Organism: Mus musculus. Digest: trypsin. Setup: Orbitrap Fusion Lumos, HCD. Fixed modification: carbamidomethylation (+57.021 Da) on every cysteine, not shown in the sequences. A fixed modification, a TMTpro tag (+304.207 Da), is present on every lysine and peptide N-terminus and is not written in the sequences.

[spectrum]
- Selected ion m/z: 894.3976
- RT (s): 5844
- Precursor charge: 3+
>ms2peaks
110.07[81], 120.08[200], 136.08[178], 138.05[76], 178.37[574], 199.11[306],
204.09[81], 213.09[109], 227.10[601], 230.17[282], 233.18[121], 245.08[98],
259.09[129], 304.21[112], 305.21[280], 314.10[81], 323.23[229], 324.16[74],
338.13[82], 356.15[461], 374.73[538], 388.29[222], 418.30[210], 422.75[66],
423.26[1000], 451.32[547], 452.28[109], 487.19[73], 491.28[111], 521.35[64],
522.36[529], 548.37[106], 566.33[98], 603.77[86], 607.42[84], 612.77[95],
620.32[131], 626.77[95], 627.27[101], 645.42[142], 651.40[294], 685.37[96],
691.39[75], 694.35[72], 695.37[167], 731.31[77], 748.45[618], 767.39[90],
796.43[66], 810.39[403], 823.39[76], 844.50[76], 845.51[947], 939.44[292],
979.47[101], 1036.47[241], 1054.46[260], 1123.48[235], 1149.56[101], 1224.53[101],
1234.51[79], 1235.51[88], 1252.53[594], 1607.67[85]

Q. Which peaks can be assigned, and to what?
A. 451.32 -> y1 +K, 522.36 -> y2 +A, 651.40 -> y3 +E, 748.45 -> y4 +P, 374.73 -> y4++, 845.51 -> y5 +P, 423.26 -> y5++, 452.28 -> b1 +F, 566.33 -> b2 +N, 695.37 -> b3 +E, 810.39 -> b4 +D, 939.44 -> b5 +E, 1054.46 -> b6 +D, 1123.48 -> b7-H3PO4, 1252.53 -> b8-H3PO4, 1607.67 -> b11-H3PO4, 199.11 -> int. EP-CO, 227.10 -> int. EP, 245.08 -> int. ED, 259.09 -> int. EE, 324.16 -> int. PPE, 338.13 -> int. EPE-H2O, 356.15 -> int. EPE, 487.19 -> int. PEEM, 120.08 -> F immonium, 305.21 -> whole tag

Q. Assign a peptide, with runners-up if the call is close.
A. {"FNEDEDS(+79.97)EPEEMPPEAK": "99%"}

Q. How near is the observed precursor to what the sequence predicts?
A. Computed m/z 894.3989, giving -1.4 ppm error.

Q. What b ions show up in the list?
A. b1, b2, b3, b4, b5 and b6.

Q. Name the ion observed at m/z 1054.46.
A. The ion b6 gives the peak at m/z 1054.46; it corresponds to the first 6 residues (FNEDED), charge 1+.